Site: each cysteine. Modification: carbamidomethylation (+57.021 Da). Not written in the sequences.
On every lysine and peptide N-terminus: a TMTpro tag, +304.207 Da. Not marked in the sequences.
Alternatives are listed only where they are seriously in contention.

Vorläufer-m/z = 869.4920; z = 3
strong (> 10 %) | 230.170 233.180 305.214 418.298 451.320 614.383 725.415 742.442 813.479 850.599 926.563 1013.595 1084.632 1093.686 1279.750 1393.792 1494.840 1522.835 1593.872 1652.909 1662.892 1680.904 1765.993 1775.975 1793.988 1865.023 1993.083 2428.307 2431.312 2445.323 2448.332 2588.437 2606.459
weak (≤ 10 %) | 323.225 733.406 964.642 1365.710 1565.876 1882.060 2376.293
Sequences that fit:
1. LKNEGENEASLAQYK (prob. 0.99)
Calculated monoisotopic mass: 2605.4533 Da
Cleavages seen: 13 of 14
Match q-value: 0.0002
Organism: Rattus norvegicus
Observed mass: 2605.454 Da
Fragment matches: 1680.904 = b10; 2606.459 = parent; 1522.835 = b8; 1593.872 = b9; 813.479 = y4; 614.383 = y2; 1662.892 = b10-H2O; 451.320 = y1; 742.442 = y3; 1775.975 = b11-H2O; 1865.023 = b12; 1793.988 = b11; 1393.792 = b7; 1013.595 = y6; 1279.750 = b6; 1494.840 = a8; 926.563 = y5; 1093.686 = b4; 1993.083 = b13; 1084.632 = y7; 725.415 = y3-NH3; 1652.909 = a10; 418.298 = b1; 305.214 = cleaved tag; 1765.993 = a11; 850.599 = b2; 964.642 = b3; 1565.876 = a9

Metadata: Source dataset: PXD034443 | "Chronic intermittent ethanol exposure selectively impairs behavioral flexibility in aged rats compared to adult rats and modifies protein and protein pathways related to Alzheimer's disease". Species of origin: Rattus norvegicus. Recorded for this sample: material: hippocampus; time: aged (70 weeks old at start); tmt mix: ethanol gavage and water gavage rats; fraction: 17. Protein cleavage by trypsin. Recorded on Q Exactive HF.